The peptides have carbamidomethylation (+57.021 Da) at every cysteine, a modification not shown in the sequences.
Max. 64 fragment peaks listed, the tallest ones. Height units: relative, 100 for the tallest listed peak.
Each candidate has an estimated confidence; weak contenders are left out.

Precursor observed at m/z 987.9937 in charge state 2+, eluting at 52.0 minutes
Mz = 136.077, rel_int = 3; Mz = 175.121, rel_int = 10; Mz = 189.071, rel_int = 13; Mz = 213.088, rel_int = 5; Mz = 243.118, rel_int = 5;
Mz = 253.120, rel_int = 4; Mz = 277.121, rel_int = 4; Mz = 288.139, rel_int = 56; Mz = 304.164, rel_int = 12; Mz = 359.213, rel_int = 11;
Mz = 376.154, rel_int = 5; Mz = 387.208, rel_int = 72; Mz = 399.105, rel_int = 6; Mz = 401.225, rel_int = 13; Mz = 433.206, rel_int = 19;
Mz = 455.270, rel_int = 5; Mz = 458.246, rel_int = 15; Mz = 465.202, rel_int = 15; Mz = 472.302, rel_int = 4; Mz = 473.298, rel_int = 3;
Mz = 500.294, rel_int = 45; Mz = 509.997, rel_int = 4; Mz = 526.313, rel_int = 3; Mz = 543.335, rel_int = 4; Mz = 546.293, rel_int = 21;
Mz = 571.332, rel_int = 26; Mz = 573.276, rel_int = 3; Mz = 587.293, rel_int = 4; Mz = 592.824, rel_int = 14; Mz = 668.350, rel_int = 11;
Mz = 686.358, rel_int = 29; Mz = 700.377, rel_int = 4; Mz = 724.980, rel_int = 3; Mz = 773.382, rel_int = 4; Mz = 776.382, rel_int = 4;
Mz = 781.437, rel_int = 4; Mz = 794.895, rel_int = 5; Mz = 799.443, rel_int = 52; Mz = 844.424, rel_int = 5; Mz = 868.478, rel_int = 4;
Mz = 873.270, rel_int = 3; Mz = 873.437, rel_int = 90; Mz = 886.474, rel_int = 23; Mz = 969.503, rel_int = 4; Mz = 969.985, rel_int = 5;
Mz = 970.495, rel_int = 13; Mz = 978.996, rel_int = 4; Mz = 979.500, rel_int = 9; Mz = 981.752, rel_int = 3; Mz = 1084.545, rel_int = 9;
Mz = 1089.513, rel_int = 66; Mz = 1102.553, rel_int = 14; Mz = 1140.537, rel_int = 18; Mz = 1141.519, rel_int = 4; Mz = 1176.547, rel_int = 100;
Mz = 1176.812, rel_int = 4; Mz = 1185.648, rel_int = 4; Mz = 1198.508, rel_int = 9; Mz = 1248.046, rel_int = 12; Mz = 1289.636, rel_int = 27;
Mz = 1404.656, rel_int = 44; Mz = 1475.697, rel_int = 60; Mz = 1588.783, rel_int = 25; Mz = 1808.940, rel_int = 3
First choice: GMVVIADLSTDPTELEER [firm, 99%]
PTMs: none
Precursor mass error: +5.7 ppm
Matched intensity: 81%
Organism: Homo sapiens
Measured neutral mass: 1973.973 Da
Order not fixed by the main ion series: G1-M2, T10-D11, T13-E14
Labelled peaks:
  1176.547 y10+
  873.437 y7+
  387.208 b4+
  1089.513 y9+
  1475.697 y13+
  288.139 b3+
  799.443 b8+
  500.294 b5+
  1404.656 y12+
  686.358 b7+
  1289.636 y11+
  571.332 b6+
  1588.783 y14+
  886.474 b9+
  546.293 y4+
  433.206 y3+
  1102.553 b11+
  189.071 b2+
  304.164 y2+
  359.213 a4+
  668.350 b7-H2O+
  175.121 y1+
  1084.545 b11-H2O+
  979.500 prec-H2O++ 13C
  794.895 y14++
  213.088 int. DP
  844.424 y15++
  543.335 a6+
  472.302 a5+
  776.382 y6+
  978.996 prec-H2O++
  781.437 b8-H2O+

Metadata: Taxonomy: Homo sapiens. The spectra were recorded with HCD fragmentation.